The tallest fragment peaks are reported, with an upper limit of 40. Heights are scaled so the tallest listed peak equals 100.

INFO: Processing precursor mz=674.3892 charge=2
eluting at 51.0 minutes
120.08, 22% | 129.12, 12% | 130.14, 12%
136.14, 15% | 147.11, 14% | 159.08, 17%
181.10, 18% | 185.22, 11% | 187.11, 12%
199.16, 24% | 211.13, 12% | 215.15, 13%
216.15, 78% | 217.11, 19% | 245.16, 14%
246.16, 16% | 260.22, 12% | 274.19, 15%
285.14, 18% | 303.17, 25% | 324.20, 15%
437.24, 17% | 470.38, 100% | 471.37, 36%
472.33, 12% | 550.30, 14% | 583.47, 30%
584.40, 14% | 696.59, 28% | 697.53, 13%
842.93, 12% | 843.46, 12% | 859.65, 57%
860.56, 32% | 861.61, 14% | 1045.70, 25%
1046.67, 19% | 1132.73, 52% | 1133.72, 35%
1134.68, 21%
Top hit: SQSWYLLPLLK - firm, 99%
Modified residues: none | Molecular formula: C66H102N14O16 | Theoretical neutral mass: 1346.7598 Da | Precursor mass error: +3.0 ppm | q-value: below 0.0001 | Residues whose order the peaks leave open: S1-Q2, P8-L9
Marked peaks: 147.11 = y1, 260.22 = y2, 470.38 = y4, 583.47 = y5, 696.59 = y6, 859.65 = y7, 1045.70 = y8, 1132.73 = y9, 216.15 = b2, 303.17 = b3, 129.12 = y1-H2O, 130.14 = y1-NH3, 199.16 = b2-NH3, 285.14 = b3-H2O, 136.14 = Imm-Y, 159.08 = Imm-W, 471.37 = y4 M+1, 584.40 = y5 M+1, 697.53 = y6 M+1, 860.56 = y7 M+1, 1046.67 = y8 M+1, 1133.72 = y9 M+1

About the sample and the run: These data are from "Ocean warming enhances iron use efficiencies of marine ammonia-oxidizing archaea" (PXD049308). This one is from Nitrosopumilus maritimus SCM1. Conditions of this sample: strain: SCM1; material: whole cells; medium: trace metal clean medium with 1 mM ammonia. The peptides result from digestion with trypsin. Instrument used: Orbitrap Fusion. MS2 resolution: low (0.5 m/z tolerance).